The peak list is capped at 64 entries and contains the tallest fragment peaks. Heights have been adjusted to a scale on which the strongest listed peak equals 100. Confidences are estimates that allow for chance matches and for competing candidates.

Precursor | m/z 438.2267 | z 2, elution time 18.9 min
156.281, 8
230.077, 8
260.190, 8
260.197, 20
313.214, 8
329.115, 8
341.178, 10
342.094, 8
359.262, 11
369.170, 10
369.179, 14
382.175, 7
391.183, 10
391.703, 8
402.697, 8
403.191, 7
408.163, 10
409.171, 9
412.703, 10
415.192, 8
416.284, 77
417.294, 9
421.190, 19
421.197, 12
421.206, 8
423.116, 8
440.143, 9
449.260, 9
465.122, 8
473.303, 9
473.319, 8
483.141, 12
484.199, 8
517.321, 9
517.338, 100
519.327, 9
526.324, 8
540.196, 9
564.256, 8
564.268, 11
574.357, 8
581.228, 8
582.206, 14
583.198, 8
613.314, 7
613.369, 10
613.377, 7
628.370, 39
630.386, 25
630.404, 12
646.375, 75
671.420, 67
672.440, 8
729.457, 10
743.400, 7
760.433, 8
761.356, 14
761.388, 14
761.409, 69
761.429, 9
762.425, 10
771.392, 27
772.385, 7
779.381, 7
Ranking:
1) NDETGVIK - 99%
PTMs: none | Elemental formula: C36H62N10O15 | Calculated mass: 874.4396 Da | Error: -0.9 ppm | Intensity explained: 41% | Cleavages seen: 6 of 7 | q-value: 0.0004 | Protein match: Ion-translocating oxidoreductase complex subunit B (NEF87_000183, A0ABY6HK50) | Position in protein: 84-91 | Measured neutral mass: 874.439 Da | Order taken from the database: I7-K8
Marked peaks:
260.197	y2+
359.262	y3+
416.284	y4+
517.338	y5+
646.375	y6+
761.409	y7+
230.077	b2+
628.370	y6-H2O+
743.400	y7-H2O+
342.094	b3-NH3+

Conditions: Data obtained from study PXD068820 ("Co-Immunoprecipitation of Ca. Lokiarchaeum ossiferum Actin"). The sample originates from Candidatus Lokiarchaeum ossiferum. Recorded for this sample: material: formaldehyde-crosslinked cell lysate; treatment: anti-Lokiactin antibody pull-down; extract: immunoprecipitation, on-bead digest. Digestion enzyme: trypsin. These spectra were measured on timsTOF HT.